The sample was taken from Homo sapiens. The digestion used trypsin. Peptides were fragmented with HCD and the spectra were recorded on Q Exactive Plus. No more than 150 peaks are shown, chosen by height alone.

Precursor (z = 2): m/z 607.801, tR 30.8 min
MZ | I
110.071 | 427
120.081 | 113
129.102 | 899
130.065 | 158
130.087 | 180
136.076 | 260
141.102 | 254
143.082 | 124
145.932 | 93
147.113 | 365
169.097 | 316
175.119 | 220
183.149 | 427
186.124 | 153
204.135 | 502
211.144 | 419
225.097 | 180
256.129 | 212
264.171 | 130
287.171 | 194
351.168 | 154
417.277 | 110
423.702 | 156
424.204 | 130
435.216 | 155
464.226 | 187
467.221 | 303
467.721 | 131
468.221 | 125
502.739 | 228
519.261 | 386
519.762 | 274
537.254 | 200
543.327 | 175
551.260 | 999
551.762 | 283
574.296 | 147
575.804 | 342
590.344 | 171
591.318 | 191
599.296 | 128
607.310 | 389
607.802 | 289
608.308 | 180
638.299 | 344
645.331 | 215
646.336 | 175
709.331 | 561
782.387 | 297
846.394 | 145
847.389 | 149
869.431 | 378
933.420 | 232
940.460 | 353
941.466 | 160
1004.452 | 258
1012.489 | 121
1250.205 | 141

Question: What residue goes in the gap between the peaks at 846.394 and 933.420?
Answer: gap=87.026; residue=serine (S); residue mass=87.032

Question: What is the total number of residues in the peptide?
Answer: 11 residues long.

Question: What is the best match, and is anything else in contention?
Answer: LPASHATWM(+15.99)GK
Estimated confidence: 99%

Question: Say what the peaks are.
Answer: y1 = 147.113, y2 = 204.135, y3 = 351.168, y4 = 537.254, y5 = 638.299, y6 = 709.331, y7 = 846.394, y7 2+ = 423.702, y8 = 933.420, y8 2+ = 467.221, y9 = 1004.452, y9 2+ = 502.739, y10 2+ = 551.260, b2 = 211.144, y1-H2O = 129.102, y1-NH3 = 130.087, y2-H2O = 186.124, y3-CH4SO = 287.171, y5-CH4SO = 574.296, y8-CH4SO = 869.431, y8-CH4SO 2+ = 435.216, y9-CH4SO = 940.460, y10-CH4SO 2+ = 519.261, b3-H2O = 264.171, a2 = 183.149, p-CH4SO 2+ = 575.804, p-NH3 2+ = 599.296, p 2+ = 607.802, internal PA-CO = 141.102, internal PA = 169.097, internal SH = 225.097, internal PAS = 256.129, internal PASHA = 464.226, H immonium = 110.071, y7 2+ 13C = 424.204, y8 2+ 13C = 467.721, y8 2+ 13C2 = 468.221, y10-CH4SO 2+ 13C = 519.762, y10 2+ 13C = 551.762, p 2+ 13C = 608.308, y9-CH4SO 13C = 941.466

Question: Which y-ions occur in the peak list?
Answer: y1, y2, y3, y4, y5, y6, y7, y8, y9 and y10.

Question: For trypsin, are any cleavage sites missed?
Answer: No missed cleavages.